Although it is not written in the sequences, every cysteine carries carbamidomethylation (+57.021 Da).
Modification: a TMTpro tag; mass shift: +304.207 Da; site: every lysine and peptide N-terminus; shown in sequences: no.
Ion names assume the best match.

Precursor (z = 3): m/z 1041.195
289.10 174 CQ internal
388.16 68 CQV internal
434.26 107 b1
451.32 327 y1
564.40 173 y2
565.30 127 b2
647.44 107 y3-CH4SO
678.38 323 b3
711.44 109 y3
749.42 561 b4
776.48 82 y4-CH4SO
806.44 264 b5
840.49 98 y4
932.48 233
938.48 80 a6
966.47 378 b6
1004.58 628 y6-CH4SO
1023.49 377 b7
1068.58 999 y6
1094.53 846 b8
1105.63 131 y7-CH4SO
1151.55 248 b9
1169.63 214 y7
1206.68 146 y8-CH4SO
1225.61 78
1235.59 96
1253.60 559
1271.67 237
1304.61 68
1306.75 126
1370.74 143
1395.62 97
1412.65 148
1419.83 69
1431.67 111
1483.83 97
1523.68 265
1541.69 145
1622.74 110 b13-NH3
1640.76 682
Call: EMLAGCGAGTCQVIVTTPMEM(ox)LK, 0.99
Modifications: oxidation on M21
Molecular formula: C119[13C]14H227N29[15N]4O41S5
Protein match: Mitochondrial glutamate carrier 1 (Slc25a22, A0A0G2K5L2)
Protein's organism: Rattus norvegicus
Observed mass: 3120.563 Da

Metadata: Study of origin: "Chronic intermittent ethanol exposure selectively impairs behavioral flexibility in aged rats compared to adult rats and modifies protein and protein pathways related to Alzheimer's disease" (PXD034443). Derived from Rattus norvegicus. Experimental condition: material: hippocampus; time: young adult (8 weeks old at start); tmt mix: ethanol gavage and water gavage rats; fraction: 5. The protease here was trypsin. For these measurements the instrument was Q Exactive HF.